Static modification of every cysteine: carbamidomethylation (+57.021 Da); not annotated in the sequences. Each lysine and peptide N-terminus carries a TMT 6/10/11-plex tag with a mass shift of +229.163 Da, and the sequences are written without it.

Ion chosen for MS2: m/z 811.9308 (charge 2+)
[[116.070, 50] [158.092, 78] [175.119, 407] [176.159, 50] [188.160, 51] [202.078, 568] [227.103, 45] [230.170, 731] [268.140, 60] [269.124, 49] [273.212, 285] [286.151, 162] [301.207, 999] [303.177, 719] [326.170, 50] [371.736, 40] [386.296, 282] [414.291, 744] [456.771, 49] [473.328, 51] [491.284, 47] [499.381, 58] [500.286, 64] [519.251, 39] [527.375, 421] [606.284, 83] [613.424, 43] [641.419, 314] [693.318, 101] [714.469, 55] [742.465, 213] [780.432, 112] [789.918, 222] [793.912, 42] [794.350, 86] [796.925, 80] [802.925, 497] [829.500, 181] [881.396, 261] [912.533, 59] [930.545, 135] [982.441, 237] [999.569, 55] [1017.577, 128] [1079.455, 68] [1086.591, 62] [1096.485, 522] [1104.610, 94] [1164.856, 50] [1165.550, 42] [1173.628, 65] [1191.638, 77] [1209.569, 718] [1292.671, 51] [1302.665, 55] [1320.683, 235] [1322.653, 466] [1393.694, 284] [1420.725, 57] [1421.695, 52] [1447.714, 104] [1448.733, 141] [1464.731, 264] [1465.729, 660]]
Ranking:
1. AILNTSTSSSEQR [firm]
Modified residues: only the fixed ones
Chemical formula: C63[13C]4H116N19[15N]O26
Theoretical neutral mass: 1621.8474 Da
Precursor mass error: -0.2 ppm
Share of listed intensity explained: 75%
Fragment annotation: 175.119 is y1 +R, 303.177 is y2 +Q, 519.251 is y4 +SE, 606.284 is y5 +S, 693.318 is y6 +S, 881.396 is y8 +ST, 982.441 is y9 +T, 1096.485 is y10 +N, 1209.569 is y11 +L, 1322.653 is y12 +I, 301.207 is b1 +A, 414.291 is b2 +I, 527.375 is b3 +L, 641.419 is b4 +N, 742.465 is b5 +T, 829.500 is b6 +S, 930.545 is b7 +T, 1017.577 is b8 +S, 1104.610 is b9 +S, 1191.638 is b10 +S, 1320.683 is b11 +E, 1448.733 is b12 +Q, 158.092 is y1-NH3, 286.151 is y2-NH3, 1079.455 is y10-NH3, 912.533 is b7-H2O, 999.569 is b8-H2O, 1086.591 is b9-H2O, 1173.628 is b10-H2O, 1302.665 is b11-H2O, 273.212 is a1, 386.296 is a2, 499.381 is a3, 613.424 is a4, 714.469 is a5, 802.925 is p-H2O++, 230.170 is whole tag

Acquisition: Source organism: Chryseobacterium sp. P567. The sample: strain: WX1; material: cells; time: 24 h; medium: doxycycline degradation medium. Protease: trypsin. The instrument was Orbitrap Exploris 480, and the fragmentation method was HCD.